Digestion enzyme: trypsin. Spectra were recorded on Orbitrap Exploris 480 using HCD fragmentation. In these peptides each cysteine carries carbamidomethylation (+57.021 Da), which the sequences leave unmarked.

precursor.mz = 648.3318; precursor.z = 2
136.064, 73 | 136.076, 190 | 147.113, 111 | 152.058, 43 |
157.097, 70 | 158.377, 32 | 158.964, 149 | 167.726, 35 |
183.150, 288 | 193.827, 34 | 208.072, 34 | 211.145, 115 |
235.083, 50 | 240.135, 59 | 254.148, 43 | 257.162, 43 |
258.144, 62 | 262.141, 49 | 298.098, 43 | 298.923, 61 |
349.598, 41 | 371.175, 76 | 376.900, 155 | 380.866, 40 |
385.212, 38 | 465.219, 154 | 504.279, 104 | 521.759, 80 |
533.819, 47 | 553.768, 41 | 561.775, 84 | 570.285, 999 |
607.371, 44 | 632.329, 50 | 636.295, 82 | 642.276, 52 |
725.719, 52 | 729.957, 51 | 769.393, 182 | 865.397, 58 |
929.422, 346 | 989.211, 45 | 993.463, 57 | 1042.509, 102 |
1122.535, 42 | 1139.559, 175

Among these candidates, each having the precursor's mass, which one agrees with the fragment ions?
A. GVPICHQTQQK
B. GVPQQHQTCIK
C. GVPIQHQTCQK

A

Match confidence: 99%
Ion assignments:
147.113 y1
504.279 y4
632.329 y5
769.393 y6
929.422 y7
465.219 y7++
1042.509 y8
521.759 y8++
1139.559 y9
570.285 y9++
157.097 b2
254.148 b3
257.162 y2-H2O
258.144 y2-NH3
1122.535 y9-NH3
561.775 y9-NH3++
183.150 internal-PI-CO
211.145 internal-PI
298.098 internal-CH
371.175 internal-PIC
636.295 internal-PICHQ